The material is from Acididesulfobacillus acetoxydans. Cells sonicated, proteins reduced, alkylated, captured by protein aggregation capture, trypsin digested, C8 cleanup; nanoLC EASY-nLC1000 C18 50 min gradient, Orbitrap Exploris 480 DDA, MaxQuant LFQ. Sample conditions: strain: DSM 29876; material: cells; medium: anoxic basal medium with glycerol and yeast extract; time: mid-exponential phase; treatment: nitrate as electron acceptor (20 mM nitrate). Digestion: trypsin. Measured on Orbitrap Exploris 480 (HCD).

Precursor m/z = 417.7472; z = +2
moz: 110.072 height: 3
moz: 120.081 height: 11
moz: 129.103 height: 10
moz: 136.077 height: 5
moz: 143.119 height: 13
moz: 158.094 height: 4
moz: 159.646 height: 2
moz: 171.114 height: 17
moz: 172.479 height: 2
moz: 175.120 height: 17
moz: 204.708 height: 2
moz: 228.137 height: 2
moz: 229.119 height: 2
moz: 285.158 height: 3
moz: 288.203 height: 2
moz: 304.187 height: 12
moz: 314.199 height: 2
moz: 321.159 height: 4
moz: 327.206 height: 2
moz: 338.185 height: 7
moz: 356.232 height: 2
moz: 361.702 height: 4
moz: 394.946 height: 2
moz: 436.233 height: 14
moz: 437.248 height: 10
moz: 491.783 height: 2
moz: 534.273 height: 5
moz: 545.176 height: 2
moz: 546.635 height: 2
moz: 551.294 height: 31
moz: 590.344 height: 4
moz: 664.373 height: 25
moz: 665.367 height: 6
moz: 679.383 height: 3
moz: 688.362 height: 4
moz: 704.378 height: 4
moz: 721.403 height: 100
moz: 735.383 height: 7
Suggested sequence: IGLNVYR
Chance of being right: 0.99
Modifications: none | Elemental formula: C38H63N11O10 | Error: +4.7 ppm | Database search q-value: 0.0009 | Precursor neutral mass: 833.480 Da
Fragment ions:
moz: 110.072 height: 3 label: unknown
moz: 120.081 height: 11 label: unknown
moz: 129.103 height: 10 label: unknown
moz: 136.077 height: 5 label: immonium Y
moz: 143.119 height: 13 label: a2
moz: 158.094 height: 4 label: y1-NH3
moz: 159.646 height: 2 label: unknown
moz: 171.114 height: 17 label: b2
moz: 172.479 height: 2 label: unknown
moz: 175.120 height: 17 label: y1
moz: 204.708 height: 2 label: unknown
moz: 228.137 height: 2 label: internal LN
moz: 229.119 height: 2 label: unknown
moz: 285.158 height: 3 label: internal GLN
moz: 288.203 height: 2 label: unknown
moz: 304.187 height: 12 label: unknown
moz: 314.199 height: 2 label: unknown
moz: 321.159 height: 4 label: y2-NH3
moz: 327.206 height: 2 label: internal LNV
moz: 338.185 height: 7 label: y2
moz: 356.232 height: 2 label: unknown
moz: 361.702 height: 4 label: unknown
moz: 394.946 height: 2 label: unknown
moz: 436.233 height: 14 label: unknown
moz: 437.248 height: 10 label: y3
moz: 491.783 height: 2 label: unknown
moz: 534.273 height: 5 label: y4-NH3
moz: 545.176 height: 2 label: unknown
moz: 546.635 height: 2 label: unknown
moz: 551.294 height: 31 label: y4
moz: 590.344 height: 4 label: unknown
moz: 664.373 height: 25 label: y5
moz: 665.367 height: 6 label: unknown
moz: 679.383 height: 3 label: unknown
moz: 688.362 height: 4 label: unknown
moz: 704.378 height: 4 label: y6-NH3
moz: 721.403 height: 100 label: y6
moz: 735.383 height: 7 label: unknown